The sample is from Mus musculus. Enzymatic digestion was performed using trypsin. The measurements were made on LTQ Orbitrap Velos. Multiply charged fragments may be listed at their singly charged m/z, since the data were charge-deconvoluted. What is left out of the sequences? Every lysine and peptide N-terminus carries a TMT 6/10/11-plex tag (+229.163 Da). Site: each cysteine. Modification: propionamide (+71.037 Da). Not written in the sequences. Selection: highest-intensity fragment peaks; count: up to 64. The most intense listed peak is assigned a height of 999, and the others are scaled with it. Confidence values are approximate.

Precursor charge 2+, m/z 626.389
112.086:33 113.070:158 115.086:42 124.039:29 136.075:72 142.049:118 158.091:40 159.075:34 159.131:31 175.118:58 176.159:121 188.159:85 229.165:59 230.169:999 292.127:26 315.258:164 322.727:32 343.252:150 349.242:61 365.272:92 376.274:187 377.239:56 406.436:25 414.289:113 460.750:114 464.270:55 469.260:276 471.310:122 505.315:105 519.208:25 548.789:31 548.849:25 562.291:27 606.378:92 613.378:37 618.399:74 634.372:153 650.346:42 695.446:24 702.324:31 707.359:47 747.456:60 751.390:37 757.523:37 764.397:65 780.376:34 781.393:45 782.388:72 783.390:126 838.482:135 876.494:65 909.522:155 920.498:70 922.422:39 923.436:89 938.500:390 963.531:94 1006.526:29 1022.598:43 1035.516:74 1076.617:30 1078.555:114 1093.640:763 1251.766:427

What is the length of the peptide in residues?
The peptide has 7 residues.

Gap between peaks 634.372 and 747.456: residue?
Gap: 113.084 | Match: leucine or isoleucine (L/I) | Residue mass: 113.084

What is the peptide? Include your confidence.
LAGYLEK 0.99

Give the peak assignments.
y1 (376.274), y2 (505.315), y3 (618.399), y5 (838.482), y6 (909.522), b1 (343.252), b2 (414.289), b3 (471.310), b4 (634.372), b5 (747.456), b6 (876.494), a1 (315.258), a4 (606.378), p (1251.766), internal-AGY (292.127), immonium Y (136.075), whole tag (230.169)

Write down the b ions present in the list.
b1, b2, b3, b4, b5 and b6.

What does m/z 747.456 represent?
m/z 747.456 represents b5, namely the first 5 residues (LAGYL), charge 1+.

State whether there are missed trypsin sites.
No, none.